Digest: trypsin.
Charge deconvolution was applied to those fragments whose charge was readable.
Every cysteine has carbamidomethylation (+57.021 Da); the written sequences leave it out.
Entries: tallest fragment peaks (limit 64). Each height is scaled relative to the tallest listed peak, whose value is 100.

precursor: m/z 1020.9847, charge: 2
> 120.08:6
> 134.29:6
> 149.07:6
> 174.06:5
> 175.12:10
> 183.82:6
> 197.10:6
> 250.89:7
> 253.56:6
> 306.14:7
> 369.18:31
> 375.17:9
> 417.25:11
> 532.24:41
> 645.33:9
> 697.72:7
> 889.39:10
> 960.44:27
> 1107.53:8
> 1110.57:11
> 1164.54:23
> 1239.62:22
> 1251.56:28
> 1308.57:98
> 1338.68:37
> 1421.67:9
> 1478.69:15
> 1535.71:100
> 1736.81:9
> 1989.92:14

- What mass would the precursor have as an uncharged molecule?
  A neutral mass of 2039.955 Da follows from (m/z − 1.00728) × 2.

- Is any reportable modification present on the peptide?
  None.

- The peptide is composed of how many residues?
  Number of residues: 20.

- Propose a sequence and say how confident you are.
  {"SAFSLGGLGSGFANNEDELR": "99%"}

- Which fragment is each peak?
  * 1535.71 = y15
* 1308.57 = y12
* 1251.56 = y11
* 960.44 = y8
* 1164.54 = y10
* 1478.69 = y14
* 417.25 = y3
* 175.12 = y1
* 889.39 = y7
* 1421.67 = y13
* 375.17 = b4-H2O
* 1107.53 = y9
* 306.14 = b3
* 120.08 = F immonium

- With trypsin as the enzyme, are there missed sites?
  No missed sites.

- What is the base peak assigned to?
  m/z 1535.71: y15, the last 15 residues (GGLGSGFANNEDELR), charge 1+.

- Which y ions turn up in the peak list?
  y1, y3, y7, y8, y9, y10, y11, y12, y13, y14 and y15.